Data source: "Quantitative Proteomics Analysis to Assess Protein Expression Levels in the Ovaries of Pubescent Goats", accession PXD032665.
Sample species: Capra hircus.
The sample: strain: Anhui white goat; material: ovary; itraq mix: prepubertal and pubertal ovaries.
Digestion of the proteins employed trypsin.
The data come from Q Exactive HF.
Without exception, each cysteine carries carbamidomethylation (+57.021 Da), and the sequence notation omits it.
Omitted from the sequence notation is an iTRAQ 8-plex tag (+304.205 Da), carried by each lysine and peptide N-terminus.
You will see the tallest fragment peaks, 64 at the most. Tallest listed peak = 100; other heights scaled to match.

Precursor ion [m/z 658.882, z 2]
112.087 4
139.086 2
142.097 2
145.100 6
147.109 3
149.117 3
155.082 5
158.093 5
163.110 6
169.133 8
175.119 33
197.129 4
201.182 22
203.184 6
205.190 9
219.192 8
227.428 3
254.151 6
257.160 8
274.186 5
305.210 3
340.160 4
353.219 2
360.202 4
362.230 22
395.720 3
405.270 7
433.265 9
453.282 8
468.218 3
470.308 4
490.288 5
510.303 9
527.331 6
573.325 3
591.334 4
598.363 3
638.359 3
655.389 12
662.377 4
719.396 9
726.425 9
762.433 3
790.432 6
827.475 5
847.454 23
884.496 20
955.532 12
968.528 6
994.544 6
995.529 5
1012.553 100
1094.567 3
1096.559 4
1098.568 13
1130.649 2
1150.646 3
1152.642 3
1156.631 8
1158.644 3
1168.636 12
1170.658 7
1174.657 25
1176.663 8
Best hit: GAGTAGAGPVVR [confident, 99%]
Modified residues: only the fixed ones
Matched intensity: 47%
Bonds covered: 10 of 11
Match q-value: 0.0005
Protein match: Insulin-like growth factor-binding protein 3 (IGFBP3, A0A452FXE6)
Position in protein: 28-39
Protein's organism: Capra hircus
Cleavage: one end was not made by the enzyme
Identified fragments: 112.087 = imm. R-NH3, 155.082 = int GP, 158.093 = y1-NH3, 169.133 = int PV-CO, 175.119 = y1, 197.129 = int PV, 254.151 = int GPV, 257.160 = y2-NH3, 274.186 = y2, 305.210 = whole tag, 353.219 = int GPVV, 362.230 = b1, 405.270 = a2, 433.265 = b2, 453.282 = y4-NH3, 470.308 = y4, 490.288 = b3, 510.303 = y5-NH3, 527.331 = y5, 573.325 = b4-H2O, 591.334 = b4, 598.363 = y6, 638.359 = y7-NH3, 655.389 = y7, 662.377 = b5, 719.396 = b6, 726.425 = y8, 790.432 = b7, 827.475 = y9, 847.454 = b8, 884.496 = y10, 955.532 = y11